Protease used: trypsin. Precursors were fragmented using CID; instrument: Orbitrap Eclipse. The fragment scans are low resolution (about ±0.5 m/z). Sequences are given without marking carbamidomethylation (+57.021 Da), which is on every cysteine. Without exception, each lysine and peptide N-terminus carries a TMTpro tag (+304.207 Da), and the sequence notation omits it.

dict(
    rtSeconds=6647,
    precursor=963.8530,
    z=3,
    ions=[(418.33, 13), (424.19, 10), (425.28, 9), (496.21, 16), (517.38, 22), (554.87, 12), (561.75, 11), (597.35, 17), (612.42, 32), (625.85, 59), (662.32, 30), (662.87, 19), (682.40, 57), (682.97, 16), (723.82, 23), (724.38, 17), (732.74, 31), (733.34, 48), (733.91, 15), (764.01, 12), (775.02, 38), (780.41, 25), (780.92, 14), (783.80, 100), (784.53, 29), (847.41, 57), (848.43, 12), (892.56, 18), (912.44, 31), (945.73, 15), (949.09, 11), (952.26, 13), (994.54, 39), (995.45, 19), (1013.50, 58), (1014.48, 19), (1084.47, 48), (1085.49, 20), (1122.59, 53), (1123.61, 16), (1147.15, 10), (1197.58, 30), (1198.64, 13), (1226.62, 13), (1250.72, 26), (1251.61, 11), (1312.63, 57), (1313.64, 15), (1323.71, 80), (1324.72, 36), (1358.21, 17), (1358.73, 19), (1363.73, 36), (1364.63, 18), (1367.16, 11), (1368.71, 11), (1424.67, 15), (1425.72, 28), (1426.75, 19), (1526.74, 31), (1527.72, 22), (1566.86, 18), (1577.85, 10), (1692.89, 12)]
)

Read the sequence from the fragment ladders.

The neutral mass is 2888.537 Da for the 3+ precursor at m/z 963.8530.

y series, reading in from the C-terminus, initial value water plus a proton (19.018):
y ion 425.28: +406.26 = an unread stretch
y ion 496.21: +70.93 = A
y ion 597.35: +101.14 = T
y ion 912.44: +315.09 = maybe E + W; order not shown
y ion 1013.50: +101.06 = T
y ion 1084.47: +70.97 = A
y ion 1197.58: +113.11 = L/I
y ion 1312.63: +115.05 = D
y ion 1425.72: +113.09 = L/I
y ion 1526.74: +101.02 = T
Remaining mass between the last y ion and MH+: 1362.80 = an unread stretch

Reading the b ions from the N-terminus, with a proton (1.007) as the start:
b1 418.33: +417.32 = L/I with the terminal +304.21
b2 517.38: +99.05 = V
b ion 847.41: +330.03 = an unread stretch
b ion 994.54: +147.13 = F
b ion 1122.59: +128.05 = Q
b ion 1250.72: +128.13 = Q
b ion 1363.73: +113.01 = L/I
b ion 1577.85: +214.12 = maybe D + V, or L/I + T; order not shown
b ion 1692.89: +115.04 = D

These singly charged ions give only part of the sequence: LV[330.03 Da]FQQLTLDLAT[315.09 Da]TA[406.26 Da]. L stands for leucine or isoleucine, which have the same mass.

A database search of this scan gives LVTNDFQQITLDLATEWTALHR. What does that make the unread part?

330.03: TND, 330.118 by calculation
315.09: EW, 315.122 by calculation
406.26: LHR, 406.244 by calculation
The peptide's calculated mass is 2888.536 Da.

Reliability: 0.99
Assignments: b1 at 418.33, b5^2 at 424.19, y3 at 425.28, y4 at 496.21, b2 at 517.38, b7^2 at 561.75, y5 at 597.35, b8^2 at 625.85, y13^2 at 764.01, b11-H2O^2 at 780.41, b5 at 847.41, b5 iso1 at 848.43, y7 at 912.44, b6 at 994.54, y8 at 1013.50, y8 iso1 at 1014.48, y9 at 1084.47, y9 iso1 at 1085.49, b7 at 1122.59, b7 iso1 at 1123.61, b17^2 at 1147.15, y10 at 1197.58, y10 iso1 at 1198.64, b8 at 1250.72, b8 iso1 at 1251.61, y11 at 1312.63, y11 iso1 at 1313.64, b21^2 at 1358.21, b9 at 1363.73, b9 iso1 at 1364.63, y12 at 1425.72, y12 iso1 at 1426.75, y13 at 1526.74, y13 iso1 at 1527.72, b11 at 1577.85, b12 at 1692.89